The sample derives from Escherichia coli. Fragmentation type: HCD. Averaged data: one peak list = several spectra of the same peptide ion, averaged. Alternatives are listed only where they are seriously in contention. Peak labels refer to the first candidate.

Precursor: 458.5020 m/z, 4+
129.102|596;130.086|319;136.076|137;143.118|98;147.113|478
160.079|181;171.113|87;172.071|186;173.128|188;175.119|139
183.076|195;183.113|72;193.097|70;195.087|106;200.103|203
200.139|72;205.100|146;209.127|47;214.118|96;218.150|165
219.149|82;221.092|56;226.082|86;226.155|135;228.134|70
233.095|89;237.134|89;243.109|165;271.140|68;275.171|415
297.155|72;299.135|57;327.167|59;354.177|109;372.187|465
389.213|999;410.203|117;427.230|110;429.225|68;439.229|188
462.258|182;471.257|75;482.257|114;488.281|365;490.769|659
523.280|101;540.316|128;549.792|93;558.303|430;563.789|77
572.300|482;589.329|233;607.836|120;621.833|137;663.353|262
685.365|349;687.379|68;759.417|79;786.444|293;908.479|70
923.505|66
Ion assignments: 147.113 (y1 +K), 218.150 (y2 +A), 275.171 (y3 +G), 389.213 (y4 +N), 488.281 (y5 +V), 589.329 (y6 +T), 908.479 (y9 +GYV), 226.155 (b2 +KP), 427.230 (b4 +SN), 214.118 (b4++), 540.316 (b5 +L), 687.379 (b6 +F), 786.444 (b7 +V), 923.505 (b8 +H), 462.258 (b8++), 490.769 (b9++ +G), 572.300 (b10++ +Y), 621.833 (b11++ +V), 129.102 (y1-H2O), 130.086 (y1-NH3), 200.139 (y2-H2O), 372.187 (y4-NH3), 471.257 (y5-NH3), 209.127 (b2-NH3), 410.203 (b4-NH3), 482.257 (b9-NH3++), 563.789 (b10-NH3++), 663.353 (b12-H2O++), 172.071 (internal NG), 193.097 (internal GY-CO), 195.087 (internal HG), 221.092 (internal GY), 228.134 (internal NL), 237.134 (internal VH), 243.109 (internal NGA), 271.140 (internal VNG), 299.135 (internal PSN), 136.076 (imm(Y))
Candidate sequences: {"KPSNLFVHGYVTVNGAK": "high"}
PTMs: none | Calculated mass: 1829.9788 Da | Intensity explained: 72% | Cleavages seen: 14 of 16 | Source protein: Methionine--tRNA ligase (metG, P00959) | Protein positions: 317-333